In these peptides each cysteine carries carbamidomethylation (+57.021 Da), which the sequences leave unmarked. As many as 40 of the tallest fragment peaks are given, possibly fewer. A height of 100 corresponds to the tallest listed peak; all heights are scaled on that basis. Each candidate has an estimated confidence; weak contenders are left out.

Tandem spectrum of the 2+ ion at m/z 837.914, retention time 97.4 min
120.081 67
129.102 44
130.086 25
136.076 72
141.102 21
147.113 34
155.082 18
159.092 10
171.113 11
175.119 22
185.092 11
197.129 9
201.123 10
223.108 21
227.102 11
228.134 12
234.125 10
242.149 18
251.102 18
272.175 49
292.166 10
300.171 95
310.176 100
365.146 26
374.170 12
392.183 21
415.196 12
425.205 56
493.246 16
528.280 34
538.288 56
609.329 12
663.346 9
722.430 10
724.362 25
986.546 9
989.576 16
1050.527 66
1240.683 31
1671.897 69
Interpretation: SYNFLPEFLASMQK 0.90
Calculated monoisotopic mass: 1673.8123 Da
Matched intensity: 34%
Cleavages seen: 5 of 13
Order taken from the database: S1-Y2, F4-L5, P6-A10, S11-Q13
Marked peaks: {"immonium F": 120.081, "y_1-H2O": 129.102, "y_1-NH3": 130.086, "immonium Y": 136.076, "y_1": 147.113, "a_2": 223.108, "b_2": 251.102, "b_3": 365.146, "int. PEF": 374.170, "y_4": 493.246, "y_9": 1050.527}

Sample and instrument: Organism of origin: Ovis aries. Sample details: material: primary lymphatic muscle cells (cultured); medium: DMEM high glucose with 10% fetal bovine serum; pooling: cells pooled from three sheep by leg of origin. The protease here was trypsin. Which instrument? Q Exactive.